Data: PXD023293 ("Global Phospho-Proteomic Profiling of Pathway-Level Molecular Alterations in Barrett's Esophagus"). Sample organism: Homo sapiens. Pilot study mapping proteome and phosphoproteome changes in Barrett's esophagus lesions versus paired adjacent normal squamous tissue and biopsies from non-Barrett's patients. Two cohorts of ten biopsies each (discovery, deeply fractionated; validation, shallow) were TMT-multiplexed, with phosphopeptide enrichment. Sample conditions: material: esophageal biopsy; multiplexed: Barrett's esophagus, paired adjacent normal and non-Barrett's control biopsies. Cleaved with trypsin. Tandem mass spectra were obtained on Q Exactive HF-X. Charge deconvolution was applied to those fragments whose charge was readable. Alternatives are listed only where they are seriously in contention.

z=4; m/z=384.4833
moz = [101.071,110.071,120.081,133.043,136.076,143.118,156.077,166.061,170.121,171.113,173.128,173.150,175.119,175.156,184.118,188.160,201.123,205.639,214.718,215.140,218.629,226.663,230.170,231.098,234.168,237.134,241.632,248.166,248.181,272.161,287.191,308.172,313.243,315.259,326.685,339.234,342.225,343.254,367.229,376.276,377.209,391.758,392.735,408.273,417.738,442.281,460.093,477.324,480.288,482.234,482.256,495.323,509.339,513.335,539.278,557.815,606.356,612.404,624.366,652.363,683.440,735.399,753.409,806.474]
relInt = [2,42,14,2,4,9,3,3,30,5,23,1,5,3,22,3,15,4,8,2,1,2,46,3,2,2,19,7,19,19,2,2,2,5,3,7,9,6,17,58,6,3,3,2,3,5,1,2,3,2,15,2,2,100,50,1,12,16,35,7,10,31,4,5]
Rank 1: (tmt)-HDGITVAVHK(tmt) - confident
Chemical formula: C63[13C]8H117N17[15N]2O18; Mass error: +0.5 ppm; Explained intensity: 78%; Cleavages seen: 9 of 9; Protein match: Ragulator complex protein LAMTOR5 (LAMTOR5, O43504); Position in protein: 79-88; Species: Homo sapiens
Annotated peaks: y1 376.276, y2 513.335, y3 612.404, y4 683.440, y4^2 342.225, y5^2 391.758, y6^2 442.281, b1 367.229, b1^2 184.118, b2 482.256, b2^2 241.632, b3 539.278, b4 652.363, b4^2 326.685, b5 753.409, b5^2 377.209, y2-H2O 495.323, b5-H2O 735.399, b6-H2O^2 417.738, a1 339.234, a4 624.366, int. GI-CO 143.118, int. GI 171.113, int. TV-CO 173.128, int. TV 201.123, int. IT 215.140, int. VH 237.134, int. GIT 272.161, int. AVH 308.172, imm(H) 110.071, whole tag 230.170